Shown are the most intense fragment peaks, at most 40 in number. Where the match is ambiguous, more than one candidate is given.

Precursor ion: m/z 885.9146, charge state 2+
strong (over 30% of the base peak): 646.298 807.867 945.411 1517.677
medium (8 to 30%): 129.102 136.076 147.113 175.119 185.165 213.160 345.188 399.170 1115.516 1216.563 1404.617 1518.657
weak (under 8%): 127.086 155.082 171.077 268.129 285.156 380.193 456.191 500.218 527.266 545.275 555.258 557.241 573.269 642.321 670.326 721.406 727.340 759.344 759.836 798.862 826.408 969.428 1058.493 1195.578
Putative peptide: VGPP[+15.9949]GMTGLP[+15.9949]GEP[+15.9949]GMP[+15.9949]GR (50%); else VGPP[+15.9949]GMTGLP[+15.9949]GEPGM[+15.9949]P[+15.9949]GR (20%); else another sequence or form (30%)
Too few site-determining ions to place the modification firmly.
Labelled peaks (first sequence):
- y16²⁺, 807.87
- y9, 945.41
- y6, 646.30
- y15, 1517.68
- y12, 1216.56
- y11, 1115.52
- y3, 345.19
- y1, 175.12
- y14, 1404.62
- a2, 129.10
- internal PP[+15.9949]GM, 399.17
- internal GP, 155.08
- y15²⁺, 759.34
- internal GPP[+15.9949], 268.13
- internal GP-CO, 127.09
- y10, 1058.49
- y16-H2O²⁺, 798.86
- b6, 555.26
- internal PP[+15.9949]GMTG, 557.24
- internal P[+15.9949]GMTGL, 573.27
- b9, 826.41
- internal PP[+15.9949]GMT, 500.22
- internal P[+15.9949]G, 171.08
- a6, 527.27

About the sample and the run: The study covers Caenorhabditis elegans and Homo sapiens. Proteolysis was carried out with trypsin. MS/MS on Q Exactive HF, fragmentation by HCD.